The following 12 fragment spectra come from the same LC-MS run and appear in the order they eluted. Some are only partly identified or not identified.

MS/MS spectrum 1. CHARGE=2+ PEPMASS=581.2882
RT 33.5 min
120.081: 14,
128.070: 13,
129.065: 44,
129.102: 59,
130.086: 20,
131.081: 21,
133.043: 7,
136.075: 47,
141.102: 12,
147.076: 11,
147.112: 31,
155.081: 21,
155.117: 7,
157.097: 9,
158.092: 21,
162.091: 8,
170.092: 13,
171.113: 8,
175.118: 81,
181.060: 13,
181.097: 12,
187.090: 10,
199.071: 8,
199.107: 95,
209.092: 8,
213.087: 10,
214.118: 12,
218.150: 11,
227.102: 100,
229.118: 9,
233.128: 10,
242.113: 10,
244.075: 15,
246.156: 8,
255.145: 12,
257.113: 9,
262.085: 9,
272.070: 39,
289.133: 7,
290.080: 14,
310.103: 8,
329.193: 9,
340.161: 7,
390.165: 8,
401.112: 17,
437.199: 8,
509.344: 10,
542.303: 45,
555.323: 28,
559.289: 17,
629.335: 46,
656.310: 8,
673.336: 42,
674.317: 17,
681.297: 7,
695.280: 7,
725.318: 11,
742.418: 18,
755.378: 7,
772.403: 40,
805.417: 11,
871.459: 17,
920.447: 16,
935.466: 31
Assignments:
ion	m/z
y1 +R	175.118
y2 +A	246.156
y5 +ANQ	559.289
y6 +N	673.336
y7 +V	772.403
y8 +Y	935.466
b2 +[Delta:H(2)C(2)]-EA	227.102
b3 +Y	390.165
b6 +VNA	674.317
y1-NH3	158.092
y7-NH3	755.378
b2-H2O	209.092
a1	128.070
a2	199.107
internal-VN	214.118
immonium Y	136.075
Candidate: [Delta:H(2)C(2)]-EAYVNANQAR (confidence 0.80); alternatively other (confidence 0.20)
Measured neutral mass: 1160.562 Da

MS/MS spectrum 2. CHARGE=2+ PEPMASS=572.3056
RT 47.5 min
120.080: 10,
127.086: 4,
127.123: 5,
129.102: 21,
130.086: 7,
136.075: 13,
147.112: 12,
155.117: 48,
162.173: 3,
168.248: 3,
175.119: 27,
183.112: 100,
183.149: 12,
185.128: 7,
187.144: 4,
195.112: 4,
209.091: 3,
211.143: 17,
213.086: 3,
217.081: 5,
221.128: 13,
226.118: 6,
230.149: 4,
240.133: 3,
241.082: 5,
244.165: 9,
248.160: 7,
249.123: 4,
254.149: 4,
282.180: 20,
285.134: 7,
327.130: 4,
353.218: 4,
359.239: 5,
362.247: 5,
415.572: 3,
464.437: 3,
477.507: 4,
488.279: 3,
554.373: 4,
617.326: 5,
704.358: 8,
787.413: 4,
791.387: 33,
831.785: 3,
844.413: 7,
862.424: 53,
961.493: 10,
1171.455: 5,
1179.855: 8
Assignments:
ion	m/z
y1 +R	175.119
y3 +LA	359.239
y4 +E	488.279
y5 +E	617.326
y6 +S	704.358
y7 +S	791.387
y8 +A	862.424
y9 +V	961.493
b2 +[Delta:H(2)C(2)]-VG	183.112
b3 +V	282.180
b4 +A	353.218
y8-H2O	844.413
a2	155.117
internal-LA	185.128
internal-SE	217.081
Candidate: [Delta:H(2)C(2)]-VGVASSEELAR (confidence 0.85); alternatively other (confidence 0.15)
Precursor error: +3.1 ppm
Intensity explained: 59%
Measured neutral mass: 1142.597 Da

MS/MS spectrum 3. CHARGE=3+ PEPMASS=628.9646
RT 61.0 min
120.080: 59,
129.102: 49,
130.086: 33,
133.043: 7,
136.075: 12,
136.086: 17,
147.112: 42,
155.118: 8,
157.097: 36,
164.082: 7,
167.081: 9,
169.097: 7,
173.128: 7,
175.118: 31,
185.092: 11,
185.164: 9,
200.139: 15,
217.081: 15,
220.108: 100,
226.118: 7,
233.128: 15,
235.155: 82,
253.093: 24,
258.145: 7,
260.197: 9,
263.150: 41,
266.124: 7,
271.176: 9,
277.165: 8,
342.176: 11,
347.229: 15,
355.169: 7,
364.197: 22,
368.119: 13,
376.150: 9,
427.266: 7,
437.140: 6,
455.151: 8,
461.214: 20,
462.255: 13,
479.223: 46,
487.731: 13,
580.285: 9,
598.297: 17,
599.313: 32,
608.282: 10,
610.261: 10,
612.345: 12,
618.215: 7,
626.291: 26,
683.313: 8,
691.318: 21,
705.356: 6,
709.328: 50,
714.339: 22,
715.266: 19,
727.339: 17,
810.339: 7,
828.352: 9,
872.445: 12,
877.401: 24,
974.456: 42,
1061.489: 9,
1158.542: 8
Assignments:
ion	m/z
y1 +K	147.112
y2 +L	260.197
y3 +S	347.229
y4 +D	462.255
y5 +H	599.313
y6 +D	714.339
y7 +Y	877.401
y8 +P	974.456
y8 2+	487.731
y9 +S	1061.489
y10 +P	1158.542
b2 +[Delta:H(2)C(2)]-VH	263.150
b3 +T	364.197
b4 +D	479.223
b5 +F	626.291
b6 +T	727.339
y1-H2O	129.102
y1-NH3	130.086
b4-H2O	461.214
b5-H2O	608.282
b6-H2O	709.328
b6-H2O 2+	355.169
a2	235.155
a5	598.297
internal-PS-CO	157.097
internal-PS-H2O	167.081
internal-PS	185.092
internal-TD	217.081
internal-DH	253.093
internal-DHD	368.119
internal-PYD	376.150
internal-DHDS	455.151
internal-PYDHDS	715.266
immonium F	120.080
immonium Y	136.075
Candidate: [Delta:H(2)C(2)]-VHTDFTPSPYDHDSLK (confidence 0.90)
Precursor error: +1.6 ppm
Intensity explained: 69%
Measured neutral mass: 1883.872 Da

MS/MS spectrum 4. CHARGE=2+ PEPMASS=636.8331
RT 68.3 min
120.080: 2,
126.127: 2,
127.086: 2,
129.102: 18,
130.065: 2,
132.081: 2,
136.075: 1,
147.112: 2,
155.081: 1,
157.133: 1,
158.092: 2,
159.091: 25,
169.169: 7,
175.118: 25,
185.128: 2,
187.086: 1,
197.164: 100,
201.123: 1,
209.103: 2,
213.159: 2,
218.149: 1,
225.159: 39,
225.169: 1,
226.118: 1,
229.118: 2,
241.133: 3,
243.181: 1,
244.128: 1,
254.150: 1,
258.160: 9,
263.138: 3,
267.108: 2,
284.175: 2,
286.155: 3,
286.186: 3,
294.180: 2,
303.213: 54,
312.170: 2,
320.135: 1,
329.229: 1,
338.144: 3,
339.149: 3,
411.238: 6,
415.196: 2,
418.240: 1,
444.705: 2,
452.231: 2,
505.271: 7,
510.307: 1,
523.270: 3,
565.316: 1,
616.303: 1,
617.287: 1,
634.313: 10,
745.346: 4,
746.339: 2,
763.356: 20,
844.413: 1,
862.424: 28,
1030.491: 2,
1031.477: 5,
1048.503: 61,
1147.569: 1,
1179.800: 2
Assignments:
ion	m/z
y1 +R	175.118
y2 +K	303.213
y3 +D	418.240
y4 +S	505.271
y5 +E	634.313
y6 +E	763.356
y7 +V	862.424
y8 +W	1048.503
y9 +V	1147.569
b2 +[Delta:H(2)C(2)]-VV	225.159
b3 +W	411.238
b4 +V	510.307
y1-NH3	158.092
y2-NH3	286.186
y5-H2O	616.303
y5-NH3	617.287
y6-H2O	745.346
y7-H2O	844.413
y8-H2O	1030.491
y8-NH3	1031.477
a2	197.164
internal-VE-CO	201.123
internal-VE	229.118
internal-DK	244.128
internal-VW-CO	258.160
internal-VW	286.155
internal-WVE	415.196
immonium W	159.091
Candidate: [Delta:H(2)C(2)]-VVWVEESDKR (confidence 0.85); alternatively other (confidence 0.15)
Precursor error: +0.5 ppm
Intensity explained: 82%
Measured neutral mass: 1271.652 Da

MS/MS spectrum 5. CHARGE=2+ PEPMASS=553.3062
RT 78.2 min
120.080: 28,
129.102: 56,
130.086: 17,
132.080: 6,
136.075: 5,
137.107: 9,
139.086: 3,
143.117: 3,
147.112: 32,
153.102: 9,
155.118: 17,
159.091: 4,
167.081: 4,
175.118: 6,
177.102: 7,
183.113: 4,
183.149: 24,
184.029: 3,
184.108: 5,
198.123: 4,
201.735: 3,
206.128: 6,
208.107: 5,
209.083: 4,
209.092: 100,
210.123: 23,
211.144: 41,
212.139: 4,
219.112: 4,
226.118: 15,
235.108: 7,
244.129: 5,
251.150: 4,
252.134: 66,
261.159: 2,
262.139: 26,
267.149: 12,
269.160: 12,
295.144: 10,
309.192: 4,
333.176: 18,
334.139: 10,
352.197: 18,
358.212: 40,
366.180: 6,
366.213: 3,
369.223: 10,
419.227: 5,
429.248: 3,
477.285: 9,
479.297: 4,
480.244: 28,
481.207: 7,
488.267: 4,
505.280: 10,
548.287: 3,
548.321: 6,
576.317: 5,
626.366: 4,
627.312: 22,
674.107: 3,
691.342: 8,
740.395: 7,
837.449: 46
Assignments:
ion	m/z
y1 +K	147.112
y2 +D	262.139
y3 +A	333.176
y4 +F	480.244
y5 +F	627.312
y6 +L	740.395
y7 +P	837.449
y7 2+	419.227
b2 +[Delta:H(2)C(2)]-NK	269.160
b3 +P	366.213
b4 +L	479.297
b5 +F	626.366
y1-H2O	129.102
y1-NH3	130.086
y2-H2O	244.129
b2-H2O	251.150
b2-NH3	252.134
internal-FAD	334.139
internal-PLF	358.212
internal-FFA	366.180
internal-FFAD	481.207
internal-PLFF	505.280
internal-PLFFA	576.317
internal-PLFFAD	691.342
immonium F	120.080
Candidate: [Delta:H(2)C(2)]-NKPLFFADK (confidence 0.85); alternatively other (confidence 0.15)
Precursor error: +1.0 ppm
Intensity explained: 53%
Measured neutral mass: 1104.598 Da

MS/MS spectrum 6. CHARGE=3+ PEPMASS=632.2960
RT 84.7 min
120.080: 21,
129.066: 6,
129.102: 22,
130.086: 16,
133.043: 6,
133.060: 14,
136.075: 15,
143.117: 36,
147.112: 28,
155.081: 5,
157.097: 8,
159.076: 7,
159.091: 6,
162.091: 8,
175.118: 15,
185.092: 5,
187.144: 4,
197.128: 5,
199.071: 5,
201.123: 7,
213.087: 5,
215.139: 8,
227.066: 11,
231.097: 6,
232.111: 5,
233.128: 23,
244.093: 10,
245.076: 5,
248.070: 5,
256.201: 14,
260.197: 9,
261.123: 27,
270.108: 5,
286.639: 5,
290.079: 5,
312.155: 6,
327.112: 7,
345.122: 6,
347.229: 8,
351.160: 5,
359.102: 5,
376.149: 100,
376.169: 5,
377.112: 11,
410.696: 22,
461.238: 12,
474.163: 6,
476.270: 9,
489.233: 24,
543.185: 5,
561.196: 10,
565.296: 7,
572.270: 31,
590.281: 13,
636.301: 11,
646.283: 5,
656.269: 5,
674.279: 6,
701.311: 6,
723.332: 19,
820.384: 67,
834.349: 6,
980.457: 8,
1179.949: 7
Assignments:
ion	m/z
y1 +K	147.112
y2 +L	260.197
y3 +S	347.229
y4 +E	476.270
y5 +C[Carbamidomethyl]	636.301
y6 +S	723.332
y7 +P	820.384
y7 2+	410.696
b2 +[Delta:H(2)C(2)]-YA	261.123
b3 +D	376.149
b4 +L	489.233
b5 +T	590.281
b7 +ED	834.349
y1-H2O	129.102
y1-NH3	130.086
b5-H2O	572.270
b6-H2O	701.311
a1	162.091
a2	233.128
a4	461.238
internal-PS-CO	157.097
internal-PS	185.092
internal-LT-CO	187.144
internal-LT-H2O	197.128
internal-SL	201.123
internal-TE-H2O	213.087
internal-LT	215.139
internal-ED-H2O	227.066
internal-TE	231.097
internal-DQ	244.093
internal-ED	245.076
internal-SC[Carbamidomethyl]	248.070
internal-C[Carbamidomethyl]E	290.079
internal-PSC[Carbamidomethyl]-H2O	327.112
internal-PSC[Carbamidomethyl]	345.122
internal-SC[Carbamidomethyl]E-H2O	359.102
internal-SC[Carbamidomethyl]E	377.112
internal-PSC[Carbamidomethyl]E	474.163
internal-PSC[Carbamidomethyl]ES	561.196
internal-PSC[Carbamidomethyl]ESL	674.279
immonium C(cam)	133.043
immonium Y	136.075
Candidate: [Delta:H(2)C(2)]-YADLTEDQLPSC[Carbamidomethyl]ESLK (confidence 0.85); alternatively other (confidence 0.15)
Precursor error: -0.2 ppm
Intensity explained: 76%
Measured neutral mass: 1893.866 Da

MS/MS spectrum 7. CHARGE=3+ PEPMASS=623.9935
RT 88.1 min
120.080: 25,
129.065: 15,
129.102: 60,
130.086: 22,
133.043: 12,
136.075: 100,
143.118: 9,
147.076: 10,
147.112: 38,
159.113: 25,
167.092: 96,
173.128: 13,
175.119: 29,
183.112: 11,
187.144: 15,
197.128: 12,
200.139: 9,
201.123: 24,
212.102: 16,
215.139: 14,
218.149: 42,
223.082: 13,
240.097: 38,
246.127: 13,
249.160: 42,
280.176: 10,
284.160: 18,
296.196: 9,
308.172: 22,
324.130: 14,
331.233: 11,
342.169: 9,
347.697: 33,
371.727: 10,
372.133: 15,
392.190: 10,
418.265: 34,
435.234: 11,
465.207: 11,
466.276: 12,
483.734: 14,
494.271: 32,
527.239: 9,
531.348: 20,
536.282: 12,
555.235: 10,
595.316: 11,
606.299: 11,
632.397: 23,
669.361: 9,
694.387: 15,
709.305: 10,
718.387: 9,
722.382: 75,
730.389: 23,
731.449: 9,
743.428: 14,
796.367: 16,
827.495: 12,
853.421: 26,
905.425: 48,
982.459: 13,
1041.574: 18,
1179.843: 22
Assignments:
ion	m/z
y1 +K	147.112
y2 +A	218.149
y3 +I	331.233
y4 +S	418.265
y5 +L	531.348
y6 +T	632.397
b4	494.271
b6 +EV	722.382
b7 +M	853.421
b8 +E	982.459
y1-H2O	129.102
y1-NH3	130.086
y2-H2O	200.139
y2-NH3	201.123
y7-NH3	743.428
y7-H2O 2+	371.727
a4	466.276
a6	694.387
Candidate: [Carbamidomethyl]-SVLHEVMEQQTLSIAK (confidence 0.45); alternatively SVLH[Carbamidomethyl]EVMEQQTLSIAK (confidence 0.25); alternatively other (confidence 0.30)
The fragments leave the site open.
Measured neutral mass: 1868.959 Da

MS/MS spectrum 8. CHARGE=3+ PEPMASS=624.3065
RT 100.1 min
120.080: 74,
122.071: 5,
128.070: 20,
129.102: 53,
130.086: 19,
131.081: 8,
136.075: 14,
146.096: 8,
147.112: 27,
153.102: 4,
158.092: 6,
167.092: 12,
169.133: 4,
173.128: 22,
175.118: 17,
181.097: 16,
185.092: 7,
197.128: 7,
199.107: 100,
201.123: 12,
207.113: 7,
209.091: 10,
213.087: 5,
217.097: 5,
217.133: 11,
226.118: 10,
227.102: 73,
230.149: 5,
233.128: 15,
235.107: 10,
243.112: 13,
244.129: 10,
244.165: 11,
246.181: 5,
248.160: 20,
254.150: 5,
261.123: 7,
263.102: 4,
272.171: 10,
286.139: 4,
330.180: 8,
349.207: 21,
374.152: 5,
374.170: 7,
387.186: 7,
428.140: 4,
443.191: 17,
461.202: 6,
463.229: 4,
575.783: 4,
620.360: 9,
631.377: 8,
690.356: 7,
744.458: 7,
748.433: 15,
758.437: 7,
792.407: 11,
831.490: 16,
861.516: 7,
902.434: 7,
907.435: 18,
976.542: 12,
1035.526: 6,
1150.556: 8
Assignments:
ion	m/z
y1 +K	147.112
y2 +T	248.160
y3 +T	349.207
y6 +GTI	620.360
y8 +GD	792.407
y9 +D	907.435
y10 +K	1035.526
y11 +D	1150.556
y11 2+	575.783
b2 +[Delta:H(2)C(2)]-EA	227.102
b3 +F	374.170
b4 +S	461.202
y1-H2O	129.102
y1-NH3	130.086
y2-H2O	230.149
b2-H2O	209.091
b4-H2O	443.191
a1	128.070
a2	199.107
internal-SL-CO	173.128
internal-SL	201.123
internal-FS-CO	207.113
internal-FS-H2O	217.097
internal-FS	235.107
internal-DK	244.129
internal-FD	263.102
internal-DGTI	387.186
immonium F	120.080
Candidate: [Delta:H(2)C(2)]-EAFSLFDKDGDGTITTK (confidence 0.85); alternatively other (confidence 0.15)
Precursor error: -1.0 ppm
Intensity explained: 65%
Measured neutral mass: 1869.898 Da

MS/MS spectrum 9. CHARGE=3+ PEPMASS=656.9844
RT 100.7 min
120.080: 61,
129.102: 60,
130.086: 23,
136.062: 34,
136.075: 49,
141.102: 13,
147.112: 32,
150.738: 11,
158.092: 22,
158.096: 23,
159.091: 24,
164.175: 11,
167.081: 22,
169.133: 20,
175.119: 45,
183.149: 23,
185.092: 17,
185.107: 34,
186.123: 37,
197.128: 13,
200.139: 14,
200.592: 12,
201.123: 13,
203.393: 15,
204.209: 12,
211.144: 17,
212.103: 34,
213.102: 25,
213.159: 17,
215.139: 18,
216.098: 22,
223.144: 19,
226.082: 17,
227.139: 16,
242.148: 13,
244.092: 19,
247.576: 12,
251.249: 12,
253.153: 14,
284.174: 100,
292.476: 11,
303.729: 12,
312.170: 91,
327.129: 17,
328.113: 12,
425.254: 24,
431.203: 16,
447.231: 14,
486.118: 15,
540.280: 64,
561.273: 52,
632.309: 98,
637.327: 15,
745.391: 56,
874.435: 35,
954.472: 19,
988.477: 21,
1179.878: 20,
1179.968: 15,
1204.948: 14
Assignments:
ion	m/z
y1 +R	175.119
y4 +ANS	447.231
y5 +N	561.273
y6 +A	632.309
y7 +I	745.391
y8 +E	874.435
y9 +N	988.477
b2 +[Delta:H(2)C(2)]-VW	312.170
b3 +L	425.254
b4 +D	540.280
b5 +P	637.327
y1-NH3	158.092
a2	284.174
internal-PN	212.103
internal-TN	216.098
internal-NE-H2O	226.082
internal-NE	244.092
internal-DPN	327.129
immonium W	159.091
Candidate: [Delta:H(2)C(2)]-VWLDPNETNEIANANSR (confidence 0.85); alternatively other (confidence 0.15)
Precursor error: -1.2 ppm
Intensity explained: 48%
Measured neutral mass: 1967.931 Da

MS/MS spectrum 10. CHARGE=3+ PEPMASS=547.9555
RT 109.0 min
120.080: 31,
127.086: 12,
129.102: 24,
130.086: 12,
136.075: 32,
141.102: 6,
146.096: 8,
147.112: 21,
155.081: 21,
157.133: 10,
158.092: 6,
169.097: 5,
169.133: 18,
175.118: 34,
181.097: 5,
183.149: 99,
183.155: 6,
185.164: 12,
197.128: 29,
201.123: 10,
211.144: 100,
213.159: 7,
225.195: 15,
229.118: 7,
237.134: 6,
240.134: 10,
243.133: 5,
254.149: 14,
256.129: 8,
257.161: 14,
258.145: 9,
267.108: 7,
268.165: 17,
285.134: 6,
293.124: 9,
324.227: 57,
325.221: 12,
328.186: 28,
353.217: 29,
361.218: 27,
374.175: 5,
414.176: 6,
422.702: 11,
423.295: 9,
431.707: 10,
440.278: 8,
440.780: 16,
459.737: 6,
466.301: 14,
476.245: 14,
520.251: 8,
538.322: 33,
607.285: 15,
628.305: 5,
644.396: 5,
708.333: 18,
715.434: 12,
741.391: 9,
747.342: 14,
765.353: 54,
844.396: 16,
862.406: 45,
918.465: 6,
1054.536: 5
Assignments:
ion	m/z
y1 +R	175.118
y3 +SV	361.218
y4 +D	476.245
y5 +M	607.285
y6 +T	708.333
y7 +G	765.353
y8 +P	862.406
y8 2+	431.707
b2 +[Delta:H(2)C(2)]-AI	211.144
b3 +L	324.227
b4 +V	423.295
b5 +D	538.322
y1-NH3	158.092
y2-NH3	257.161
y7-H2O	747.342
y7-H2O 2+	374.175
y8-H2O	844.396
y8-H2O 2+	422.702
a2	183.149
internal-PG-CO	127.086
internal-PG	155.081
internal-LV-CO	185.164
internal-DL-CO	201.123
internal-LV	213.159
internal-DL	229.118
internal-LE	243.133
internal-PGT	256.129
internal-LVD	328.186
Candidate: [Delta:H(2)C(2)]-AILVDLEPGTMDSVR (confidence 0.90)
Precursor error: +0.2 ppm
Intensity explained: 61%
Measured neutral mass: 1640.845 Da

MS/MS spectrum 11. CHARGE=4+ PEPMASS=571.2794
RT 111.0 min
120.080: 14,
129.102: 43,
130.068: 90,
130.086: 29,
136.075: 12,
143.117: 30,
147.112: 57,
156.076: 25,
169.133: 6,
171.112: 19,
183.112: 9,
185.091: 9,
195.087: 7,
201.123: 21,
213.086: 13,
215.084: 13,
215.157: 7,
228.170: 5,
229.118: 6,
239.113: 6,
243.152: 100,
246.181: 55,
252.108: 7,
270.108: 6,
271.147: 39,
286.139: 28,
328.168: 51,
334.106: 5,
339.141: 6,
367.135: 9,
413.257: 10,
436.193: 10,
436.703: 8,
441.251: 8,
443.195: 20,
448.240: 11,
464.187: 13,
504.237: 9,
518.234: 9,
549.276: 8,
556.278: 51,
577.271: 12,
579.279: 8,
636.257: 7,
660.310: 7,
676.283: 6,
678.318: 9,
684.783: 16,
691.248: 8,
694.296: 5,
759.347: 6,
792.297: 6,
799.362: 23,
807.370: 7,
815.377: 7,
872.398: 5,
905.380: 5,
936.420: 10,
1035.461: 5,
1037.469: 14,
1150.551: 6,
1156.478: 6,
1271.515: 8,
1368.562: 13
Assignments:
ion	m/z
y1 +K	147.112
y2 +V	246.181
y4 +SD	448.240
y5 +M	579.279
y7 +GY	799.362
y8 +H	936.420
y9 +T	1037.469
y10 +L	1150.551
y15 2+	807.370
b2 +[Delta:H(2)C(2)]-IM	271.147
b3 +G	328.168
b4 +L	441.251
b5 +D	556.278
y1-H2O	129.102
y1-NH3	130.086
y2-H2O	228.170
a2	243.152
a4	413.257
internal-GL-CO	143.117
internal-GL	171.112
internal-PD-CO	185.091
internal-GH	195.087
internal-LD-CO	201.123
internal-PD	213.086
internal-LD	229.118
internal-TH	239.113
internal-GGH	252.108
internal-PDG	270.108
internal-GLD	286.139
internal-MSD	334.106
internal-DGGH	367.135
internal-PDGGH	464.187
internal-PDGGHL	577.271
immonium Y	136.075
Candidate: [Delta:H(2)C(2)]-IMGLDLPDGGHLTHGYMSDVK (confidence 0.90)
Precursor error: +0.6 ppm
Intensity explained: 67%
Measured neutral mass: 2281.088 Da

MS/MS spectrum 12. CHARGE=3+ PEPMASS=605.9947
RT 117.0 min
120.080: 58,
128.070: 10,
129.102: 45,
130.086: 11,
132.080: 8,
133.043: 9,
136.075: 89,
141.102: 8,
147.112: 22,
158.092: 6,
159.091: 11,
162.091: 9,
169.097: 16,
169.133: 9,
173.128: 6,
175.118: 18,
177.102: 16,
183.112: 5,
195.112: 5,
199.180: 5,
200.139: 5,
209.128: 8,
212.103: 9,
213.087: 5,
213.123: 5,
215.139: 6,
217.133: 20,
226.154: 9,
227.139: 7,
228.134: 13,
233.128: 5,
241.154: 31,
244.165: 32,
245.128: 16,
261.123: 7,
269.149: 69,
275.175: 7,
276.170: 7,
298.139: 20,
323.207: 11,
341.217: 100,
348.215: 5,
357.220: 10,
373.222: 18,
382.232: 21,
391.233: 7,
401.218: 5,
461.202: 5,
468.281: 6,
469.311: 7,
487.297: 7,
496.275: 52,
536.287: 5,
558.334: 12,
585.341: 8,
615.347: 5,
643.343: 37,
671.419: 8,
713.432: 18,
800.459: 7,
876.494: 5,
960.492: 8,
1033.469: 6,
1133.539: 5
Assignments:
ion	m/z
y1 +K	147.112
y2 +P	244.165
y3 +P	341.217
y4 +K	469.311
y6 +PF	713.432
y6 2+	357.220
y7 +Y	876.494
b2 +[Delta:H(2)C(2)]-IE	269.149
b3 +I	382.232
b4 +N	496.275
b5 +F	643.343
y1-H2O	129.102
y1-NH3	130.086
y2-H2O	226.154
y2-NH3	227.139
y3-H2O	323.207
a2	241.154
a4	468.281
a5	615.347
internal-PA-CO	141.102
internal-PA	169.097
internal-PP	195.112
internal-IN-CO	200.139
internal-FP-CO	217.133
internal-IN	228.134
internal-YP-CO	233.128
internal-FP	245.128
internal-YP	261.123
internal-FK	276.170
internal-PAE	298.139
internal-PFK	373.222
internal-PAEY	461.202
internal-YPFK	536.287
immonium F	120.080
immonium Y	136.075
Candidate: [Delta:H(2)C(2)]-IEINFPAEYPFKPPK (confidence 0.90)
Precursor error: +0.9 ppm
Intensity explained: 78%
Measured neutral mass: 1814.962 Da

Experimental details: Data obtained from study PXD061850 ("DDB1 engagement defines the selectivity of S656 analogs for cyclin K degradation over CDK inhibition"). Organism(s): Homo sapiens. Sample conditions: strain: OCI-AML5; material: cells. The proteins had been digested by trypsin. For these measurements the instrument was Q Exactive HF and fragmentation was done by HCD.